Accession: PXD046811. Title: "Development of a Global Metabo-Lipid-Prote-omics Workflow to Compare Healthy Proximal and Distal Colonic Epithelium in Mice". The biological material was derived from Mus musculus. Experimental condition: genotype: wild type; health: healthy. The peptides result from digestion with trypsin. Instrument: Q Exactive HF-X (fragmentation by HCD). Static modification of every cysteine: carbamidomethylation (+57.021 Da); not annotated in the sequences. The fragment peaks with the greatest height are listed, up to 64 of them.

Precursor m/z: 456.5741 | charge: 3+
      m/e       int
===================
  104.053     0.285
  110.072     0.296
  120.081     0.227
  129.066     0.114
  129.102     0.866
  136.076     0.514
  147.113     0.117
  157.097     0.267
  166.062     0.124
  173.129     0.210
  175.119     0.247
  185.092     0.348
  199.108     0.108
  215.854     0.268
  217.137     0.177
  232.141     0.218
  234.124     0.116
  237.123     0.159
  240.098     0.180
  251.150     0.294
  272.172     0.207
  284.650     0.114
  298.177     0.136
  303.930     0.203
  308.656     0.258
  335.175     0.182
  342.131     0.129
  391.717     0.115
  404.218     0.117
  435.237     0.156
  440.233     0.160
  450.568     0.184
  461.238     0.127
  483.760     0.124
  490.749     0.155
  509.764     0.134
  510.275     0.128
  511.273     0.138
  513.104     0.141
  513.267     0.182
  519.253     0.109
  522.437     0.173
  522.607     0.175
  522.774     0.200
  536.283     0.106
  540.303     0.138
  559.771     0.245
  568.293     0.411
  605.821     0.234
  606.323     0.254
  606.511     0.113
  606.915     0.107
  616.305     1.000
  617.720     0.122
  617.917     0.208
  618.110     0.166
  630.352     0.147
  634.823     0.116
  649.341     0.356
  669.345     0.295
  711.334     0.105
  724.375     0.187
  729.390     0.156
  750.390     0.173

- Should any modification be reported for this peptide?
  None.

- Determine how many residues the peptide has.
  A total of 12 residues.

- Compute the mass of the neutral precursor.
  1366.700 Da, found by subtracting 1.00728 from the m/z and multiplying the difference by 3.

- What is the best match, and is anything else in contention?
  QQIESLTGAHQR
Probability correct: 99%

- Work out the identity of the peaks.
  {"110.072": "immonium H", "175.119": "y1", "240.098": "b2-NH3", "284.650": "y5++", "335.175": "y6++", "391.717": "y7++", "435.237": "y8++", "440.233": "y3", "450.568": "precursor-H2O+++", "490.749": "y9-H2O++", "511.273": "y4", "568.293": "y5", "669.345": "y6"}

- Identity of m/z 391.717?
  For m/z 391.717, the assignment is y7++: the last 7 residues (LTGAHQR), charge 2+.